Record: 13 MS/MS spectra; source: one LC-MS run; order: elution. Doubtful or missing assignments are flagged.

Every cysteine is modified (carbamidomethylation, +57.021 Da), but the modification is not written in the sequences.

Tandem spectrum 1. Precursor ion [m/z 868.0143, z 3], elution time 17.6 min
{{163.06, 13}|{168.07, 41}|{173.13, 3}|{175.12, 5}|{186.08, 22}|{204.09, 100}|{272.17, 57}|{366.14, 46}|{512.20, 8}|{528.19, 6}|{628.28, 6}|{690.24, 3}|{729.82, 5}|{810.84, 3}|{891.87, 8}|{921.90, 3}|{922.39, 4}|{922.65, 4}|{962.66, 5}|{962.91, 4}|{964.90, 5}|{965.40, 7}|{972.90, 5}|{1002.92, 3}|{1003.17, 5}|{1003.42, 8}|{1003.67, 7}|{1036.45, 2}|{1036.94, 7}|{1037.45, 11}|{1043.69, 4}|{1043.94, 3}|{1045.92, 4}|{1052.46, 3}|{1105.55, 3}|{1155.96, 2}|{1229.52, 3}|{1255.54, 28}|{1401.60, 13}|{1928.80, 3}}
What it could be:
  SYNDSVDPR, glycosylated (about 1550 Da of glycan, composition uncertain) [90%]
Explained peaks: 168.07 = ox HexNAc-2H2O; 175.12 = y1; 186.08 = ox HexNAc-H2O; 204.09 = ox HexNAc; 272.17 = y2; 366.14 = ox HexHexNAc; 512.20 = ox HexHexNAcFuc; 528.19 = ox Hex2HexNAc; 628.28 = Y1²⁺; 729.82 = Y2²⁺; 810.84 = Y3²⁺; 891.87 = Y4²⁺; 972.90 = Y5²⁺; 1052.46 = Y0; 1255.54 = Y1; 1401.60 = Y1+Fuc

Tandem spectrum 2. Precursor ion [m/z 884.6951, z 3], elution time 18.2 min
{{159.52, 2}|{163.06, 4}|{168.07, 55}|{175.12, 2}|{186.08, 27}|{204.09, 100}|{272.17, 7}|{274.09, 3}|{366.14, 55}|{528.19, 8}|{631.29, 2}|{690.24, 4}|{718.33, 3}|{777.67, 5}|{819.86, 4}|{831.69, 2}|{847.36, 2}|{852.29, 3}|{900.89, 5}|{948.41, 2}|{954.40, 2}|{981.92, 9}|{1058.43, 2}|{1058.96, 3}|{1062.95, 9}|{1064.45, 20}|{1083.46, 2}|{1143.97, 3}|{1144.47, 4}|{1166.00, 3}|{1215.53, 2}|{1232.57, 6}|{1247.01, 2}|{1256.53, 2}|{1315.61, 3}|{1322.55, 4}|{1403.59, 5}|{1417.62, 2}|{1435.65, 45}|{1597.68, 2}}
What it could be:
  ANVTSENNMPR plus an N-glycan near 1420 Da; its composition is open [90%]
Explained peaks: 168.07 = ox HexNAc-2H2O; 175.12 = y1; 186.08 = ox HexNAc-H2O; 204.09 = ox HexNAc; 272.17 = y2; 366.14 = ox HexHexNAc; 528.19 = ox Hex2HexNAc; 631.29 = y5; 718.33 = Y1²⁺; 819.86 = Y2²⁺; 847.36 = y7; 900.89 = Y3²⁺; 948.41 = y8; 981.92 = Y4²⁺; 1062.95 = Y5²⁺; 1232.57 = Y0; 1435.65 = Y1

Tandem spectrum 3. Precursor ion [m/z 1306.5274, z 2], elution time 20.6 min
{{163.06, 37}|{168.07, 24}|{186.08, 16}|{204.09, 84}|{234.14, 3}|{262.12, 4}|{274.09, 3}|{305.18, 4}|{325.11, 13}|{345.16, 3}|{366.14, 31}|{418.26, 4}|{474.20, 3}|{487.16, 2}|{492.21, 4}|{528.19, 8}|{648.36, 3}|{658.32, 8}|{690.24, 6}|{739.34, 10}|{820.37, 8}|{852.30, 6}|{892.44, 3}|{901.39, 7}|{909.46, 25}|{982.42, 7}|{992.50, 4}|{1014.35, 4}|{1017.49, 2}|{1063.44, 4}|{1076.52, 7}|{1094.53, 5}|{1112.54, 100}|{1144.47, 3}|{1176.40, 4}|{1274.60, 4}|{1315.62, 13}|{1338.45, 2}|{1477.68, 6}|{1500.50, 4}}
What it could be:
  NFTEIASK, glycosylated (about 1703 Da of glycan, composition uncertain) [90%]
Explained peaks: 168.07 = ox HexNAc-2H2O; 186.08 = ox HexNAc-H2O; 204.09 = ox HexNAc; 234.14 = y2; 262.12 = b2; 305.18 = y3; 345.16 = b3-H2O; 366.14 = ox HexHexNAc; 418.26 = y4; 474.20 = b4-H2O; 492.21 = b4; 528.19 = ox Hex2HexNAc; 648.36 = y6; 658.32 = b6-H2O; 739.34 = Y3²⁺; 820.37 = Y4²⁺; 901.39 = Y5²⁺; 909.46 = Y0; 1112.54 = Y1; 1315.62 = Y2; 1477.68 = Y3

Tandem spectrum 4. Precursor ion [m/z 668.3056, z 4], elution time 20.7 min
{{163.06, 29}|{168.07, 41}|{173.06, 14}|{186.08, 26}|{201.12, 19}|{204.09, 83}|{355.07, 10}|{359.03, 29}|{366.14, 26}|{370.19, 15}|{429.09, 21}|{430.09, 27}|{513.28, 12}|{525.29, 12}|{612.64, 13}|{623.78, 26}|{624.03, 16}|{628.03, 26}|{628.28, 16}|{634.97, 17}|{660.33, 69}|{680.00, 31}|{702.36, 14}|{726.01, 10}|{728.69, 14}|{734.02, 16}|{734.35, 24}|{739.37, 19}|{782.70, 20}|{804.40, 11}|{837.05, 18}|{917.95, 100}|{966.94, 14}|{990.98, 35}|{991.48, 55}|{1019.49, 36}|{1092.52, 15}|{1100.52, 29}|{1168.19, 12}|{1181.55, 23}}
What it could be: unknown

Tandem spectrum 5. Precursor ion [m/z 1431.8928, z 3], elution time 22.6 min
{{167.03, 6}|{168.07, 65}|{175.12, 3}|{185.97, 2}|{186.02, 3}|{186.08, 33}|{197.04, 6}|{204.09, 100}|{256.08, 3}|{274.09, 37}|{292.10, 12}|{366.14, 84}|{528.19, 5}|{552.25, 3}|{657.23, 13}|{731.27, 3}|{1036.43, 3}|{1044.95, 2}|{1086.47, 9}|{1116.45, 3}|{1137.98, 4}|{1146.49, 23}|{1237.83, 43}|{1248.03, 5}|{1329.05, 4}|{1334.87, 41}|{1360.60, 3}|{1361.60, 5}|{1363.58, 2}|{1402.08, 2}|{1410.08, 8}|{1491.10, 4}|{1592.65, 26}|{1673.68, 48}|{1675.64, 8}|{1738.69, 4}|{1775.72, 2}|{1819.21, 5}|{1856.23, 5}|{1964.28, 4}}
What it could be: none found

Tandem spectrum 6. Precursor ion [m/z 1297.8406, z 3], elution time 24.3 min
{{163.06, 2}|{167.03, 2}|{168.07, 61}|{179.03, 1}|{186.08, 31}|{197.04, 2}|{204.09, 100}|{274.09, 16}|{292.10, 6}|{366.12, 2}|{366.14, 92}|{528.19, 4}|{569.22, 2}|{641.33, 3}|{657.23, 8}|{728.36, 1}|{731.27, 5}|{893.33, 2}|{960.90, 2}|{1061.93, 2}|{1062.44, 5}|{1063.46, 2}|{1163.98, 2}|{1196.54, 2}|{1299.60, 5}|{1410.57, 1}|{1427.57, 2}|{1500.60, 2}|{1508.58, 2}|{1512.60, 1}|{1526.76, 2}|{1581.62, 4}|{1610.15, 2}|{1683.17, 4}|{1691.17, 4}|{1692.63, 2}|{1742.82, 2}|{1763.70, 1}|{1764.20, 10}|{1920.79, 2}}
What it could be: no peptide assigned

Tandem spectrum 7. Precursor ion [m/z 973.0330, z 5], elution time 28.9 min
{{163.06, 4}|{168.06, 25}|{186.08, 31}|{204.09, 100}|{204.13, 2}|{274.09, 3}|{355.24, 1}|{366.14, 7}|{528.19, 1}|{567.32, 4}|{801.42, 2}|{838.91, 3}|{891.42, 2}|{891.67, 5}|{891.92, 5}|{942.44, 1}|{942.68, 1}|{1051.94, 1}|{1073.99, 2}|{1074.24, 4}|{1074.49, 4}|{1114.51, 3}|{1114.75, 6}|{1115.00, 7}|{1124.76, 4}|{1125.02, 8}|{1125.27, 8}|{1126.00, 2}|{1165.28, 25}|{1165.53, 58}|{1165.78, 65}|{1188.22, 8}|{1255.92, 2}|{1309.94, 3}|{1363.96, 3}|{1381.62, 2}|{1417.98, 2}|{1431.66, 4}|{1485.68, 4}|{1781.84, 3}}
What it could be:
  VVRPDSELGERPPEDN(HexNAc5Hex3)QSFQYDHEAFLGK [90%]
Calculated monoisotopic mass: 4860.1408 Da; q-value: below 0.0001; Stretches of unproven order: V1-R3, P4-D5, S6-D15, N16-D22, H23-L27, G28-K29
Explained peaks: 168.06 = ox HexNAc-2H2O; 186.08 = ox HexNAc-H2O; 204.09 = ox HexNAc; 204.13 = y2; 355.24 = b3; 366.14 = ox HexHexNAc; 528.19 = ox Hex2HexNAc; 567.32 = b5; 801.42 = y7; 838.91 = b15²⁺; 891.42 = Y1⁴⁺; 891.67 = Y1⁴⁺ 13C; 891.92 = Y1⁴⁺ 13C2; 1188.22 = Y1³⁺; 1255.92 = Y2³⁺; 1309.94 = Y3³⁺; 1363.96 = Y4³⁺; 1417.98 = Y5³⁺; 1781.84 = Y1²⁺

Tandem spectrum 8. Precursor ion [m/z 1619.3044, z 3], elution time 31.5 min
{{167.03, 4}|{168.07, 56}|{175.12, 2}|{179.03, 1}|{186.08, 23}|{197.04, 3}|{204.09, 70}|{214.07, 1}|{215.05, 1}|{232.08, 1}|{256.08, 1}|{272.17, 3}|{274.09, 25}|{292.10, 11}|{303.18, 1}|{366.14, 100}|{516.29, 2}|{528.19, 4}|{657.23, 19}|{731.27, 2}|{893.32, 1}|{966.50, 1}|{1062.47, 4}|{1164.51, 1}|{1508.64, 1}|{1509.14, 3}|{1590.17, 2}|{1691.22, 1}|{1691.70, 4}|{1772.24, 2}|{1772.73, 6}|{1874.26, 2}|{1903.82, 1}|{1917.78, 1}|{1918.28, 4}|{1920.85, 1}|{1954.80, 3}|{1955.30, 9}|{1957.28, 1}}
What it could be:
  QNQCFYNSSYLNVQR with an N-glycan of composition HexNAc6Hex7NeuAc2 (+2935.037 Da) (unlocalised) [90%]
Explained peaks: 168.07 = ox HexNAc-2H2O; 175.12 = y1; 186.08 = ox HexNAc-H2O; 204.09 = ox HexNAc; 274.09 = ox NeuAc-H2O; 292.10 = ox NeuAc; 303.18 = y2; 366.14 = ox HexHexNAc; 516.29 = y4; 528.19 = ox Hex2HexNAc; 657.23 = ox HexHexNAcNeuAc; 966.50 = y8; 1062.47 = Y1²⁺; 1920.85 = Y0

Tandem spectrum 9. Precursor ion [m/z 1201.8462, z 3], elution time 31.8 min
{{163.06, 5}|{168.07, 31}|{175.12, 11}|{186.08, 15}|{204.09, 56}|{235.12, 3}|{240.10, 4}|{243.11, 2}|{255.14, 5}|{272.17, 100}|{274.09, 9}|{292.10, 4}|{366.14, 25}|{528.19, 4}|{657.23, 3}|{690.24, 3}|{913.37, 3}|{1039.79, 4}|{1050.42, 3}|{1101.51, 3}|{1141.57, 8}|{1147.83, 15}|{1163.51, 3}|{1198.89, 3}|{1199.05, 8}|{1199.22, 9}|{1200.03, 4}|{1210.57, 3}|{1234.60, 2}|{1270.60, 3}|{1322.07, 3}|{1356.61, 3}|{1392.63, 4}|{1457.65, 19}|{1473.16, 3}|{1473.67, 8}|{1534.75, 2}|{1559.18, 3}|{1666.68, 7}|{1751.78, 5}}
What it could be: unassigned

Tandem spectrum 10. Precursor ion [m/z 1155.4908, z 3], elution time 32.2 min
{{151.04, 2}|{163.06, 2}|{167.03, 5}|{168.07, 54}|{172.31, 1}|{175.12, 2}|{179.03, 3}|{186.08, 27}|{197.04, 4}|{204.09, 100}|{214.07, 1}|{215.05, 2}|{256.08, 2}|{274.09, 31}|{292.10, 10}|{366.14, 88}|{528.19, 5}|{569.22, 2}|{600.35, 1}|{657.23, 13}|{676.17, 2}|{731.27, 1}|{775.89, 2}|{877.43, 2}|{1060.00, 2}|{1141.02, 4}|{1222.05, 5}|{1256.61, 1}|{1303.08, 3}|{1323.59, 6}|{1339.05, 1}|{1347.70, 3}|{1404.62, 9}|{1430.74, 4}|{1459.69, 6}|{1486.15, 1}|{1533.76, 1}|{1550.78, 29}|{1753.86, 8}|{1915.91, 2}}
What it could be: unassigned

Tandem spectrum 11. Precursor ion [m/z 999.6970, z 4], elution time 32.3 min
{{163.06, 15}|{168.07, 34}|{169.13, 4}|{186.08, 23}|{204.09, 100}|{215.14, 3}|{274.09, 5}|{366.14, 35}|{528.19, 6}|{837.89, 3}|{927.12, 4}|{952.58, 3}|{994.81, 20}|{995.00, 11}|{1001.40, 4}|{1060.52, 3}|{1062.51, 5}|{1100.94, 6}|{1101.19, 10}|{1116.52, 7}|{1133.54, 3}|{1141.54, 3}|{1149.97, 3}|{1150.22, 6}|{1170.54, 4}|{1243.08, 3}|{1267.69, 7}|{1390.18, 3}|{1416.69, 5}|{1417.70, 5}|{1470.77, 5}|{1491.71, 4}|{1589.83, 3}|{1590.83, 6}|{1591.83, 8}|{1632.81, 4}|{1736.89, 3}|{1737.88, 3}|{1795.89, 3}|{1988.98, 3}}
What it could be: unassigned

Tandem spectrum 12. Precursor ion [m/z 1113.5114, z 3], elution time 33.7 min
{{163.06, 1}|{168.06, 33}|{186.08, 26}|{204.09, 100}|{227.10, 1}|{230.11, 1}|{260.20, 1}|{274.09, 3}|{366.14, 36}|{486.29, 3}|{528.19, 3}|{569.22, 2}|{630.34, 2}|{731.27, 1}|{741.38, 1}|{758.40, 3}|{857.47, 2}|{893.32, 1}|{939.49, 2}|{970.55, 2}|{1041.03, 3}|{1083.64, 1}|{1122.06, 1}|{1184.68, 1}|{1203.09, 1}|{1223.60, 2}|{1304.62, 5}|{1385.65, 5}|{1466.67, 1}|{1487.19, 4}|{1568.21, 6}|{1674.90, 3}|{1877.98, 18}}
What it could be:
  TQN(HexNAc5Hex4)FTLLVQGSPELK [90%]
Calculated monoisotopic mass: 3337.5070 Da; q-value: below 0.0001; Stretches of unproven order: T1-Q2, N3-F4, G10-S11, P12-E13, L14-K15
Explained peaks: 168.06 = ox HexNAc-2H2O; 186.08 = ox HexNAc-H2O; 204.09 = ox HexNAc; 227.10 = internal PE; 230.11 = b2; 260.20 = y2; 366.14 = ox HexHexNAc; 486.29 = y4; 528.19 = ox Hex2HexNAc; 630.34 = y6; 741.38 = y7-NH3; 758.40 = y7; 857.47 = y8; 939.49 = Y1²⁺; 970.55 = y9; 1041.03 = Y2²⁺; 1083.64 = y10; 1122.06 = Y3²⁺; 1184.68 = y11; 1203.09 = Y4²⁺; 1674.90 = Y0; 1877.98 = Y1

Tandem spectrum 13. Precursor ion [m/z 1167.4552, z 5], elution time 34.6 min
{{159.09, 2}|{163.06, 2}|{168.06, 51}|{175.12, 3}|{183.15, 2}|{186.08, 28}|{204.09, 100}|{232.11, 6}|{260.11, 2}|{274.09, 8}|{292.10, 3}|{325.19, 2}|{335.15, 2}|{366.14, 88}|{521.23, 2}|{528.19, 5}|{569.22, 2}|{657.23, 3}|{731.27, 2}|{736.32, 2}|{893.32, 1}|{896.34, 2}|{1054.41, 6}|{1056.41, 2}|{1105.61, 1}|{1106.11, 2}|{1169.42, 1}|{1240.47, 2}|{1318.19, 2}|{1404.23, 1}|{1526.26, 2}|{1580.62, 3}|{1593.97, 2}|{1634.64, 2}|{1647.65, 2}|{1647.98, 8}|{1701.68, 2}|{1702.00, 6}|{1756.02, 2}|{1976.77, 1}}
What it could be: unassigned

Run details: Enzyme used for proteolysis: trypsin. How were the ions fragmented? By HCD.